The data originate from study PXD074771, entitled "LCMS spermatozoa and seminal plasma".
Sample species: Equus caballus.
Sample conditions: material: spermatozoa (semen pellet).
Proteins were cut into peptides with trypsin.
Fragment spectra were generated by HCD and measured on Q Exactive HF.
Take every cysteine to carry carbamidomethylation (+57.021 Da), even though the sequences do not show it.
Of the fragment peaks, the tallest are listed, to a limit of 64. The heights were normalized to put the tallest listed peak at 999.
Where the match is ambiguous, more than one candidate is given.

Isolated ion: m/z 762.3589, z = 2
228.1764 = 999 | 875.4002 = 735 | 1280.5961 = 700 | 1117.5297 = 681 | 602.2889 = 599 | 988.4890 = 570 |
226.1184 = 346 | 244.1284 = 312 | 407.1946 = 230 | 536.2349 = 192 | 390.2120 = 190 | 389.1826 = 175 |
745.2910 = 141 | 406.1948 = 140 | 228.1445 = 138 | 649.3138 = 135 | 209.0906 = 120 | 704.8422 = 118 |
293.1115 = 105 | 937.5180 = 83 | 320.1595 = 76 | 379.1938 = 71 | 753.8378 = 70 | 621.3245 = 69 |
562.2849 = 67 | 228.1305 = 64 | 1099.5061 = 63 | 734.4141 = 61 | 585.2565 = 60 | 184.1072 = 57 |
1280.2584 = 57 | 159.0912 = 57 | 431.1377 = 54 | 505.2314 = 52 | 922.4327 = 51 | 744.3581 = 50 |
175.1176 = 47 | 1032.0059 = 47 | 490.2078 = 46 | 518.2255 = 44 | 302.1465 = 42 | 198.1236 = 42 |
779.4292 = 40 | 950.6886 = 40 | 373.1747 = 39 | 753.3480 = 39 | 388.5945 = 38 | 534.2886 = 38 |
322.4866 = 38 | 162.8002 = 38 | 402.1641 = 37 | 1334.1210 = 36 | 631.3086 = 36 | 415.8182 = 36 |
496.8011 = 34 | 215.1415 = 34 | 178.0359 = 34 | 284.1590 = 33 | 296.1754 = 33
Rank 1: DKYELLCPDNTR 0.99
Mods: only the fixed ones | Chemical formula: C64H102N18O23S | Monoisotopic mass: 1522.7086 Da | Intensity explained: 70% | Bond coverage: 9 of 11 | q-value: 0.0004 | From protein: Lactotransferrin (LTF, O77811) | Organism: Equus caballus | Precursor neutral mass: 1522.703 Da | Residues the ladder does not order: L6-C7, N10-T11
What each peak is: y1 at 175.1176, b2-18 at 226.1184, b2 at 244.1284, int. YE at 293.1115, a3 at 379.1938, b3-18 at 389.1826, y3 at 390.2120, int. YEL at 406.1948, b3 at 407.1946, y4 at 505.2314, b4-18 at 518.2255, int. KYEL at 534.2886, b4 at 536.2349, y5-17 at 585.2565, y5 at 602.2889, a5 at 621.3245, b5-18 at 631.3086, b5 at 649.3138, y11^2+ at 704.8422, y6-17 at 745.2910, precursor-18^2+ at 753.3480, precursor-17^2+ at 753.8378, y7 at 875.4002, b7 at 922.4327, y8 at 988.4890, y9-18 at 1099.5061, y9 at 1117.5297, y10 at 1280.5961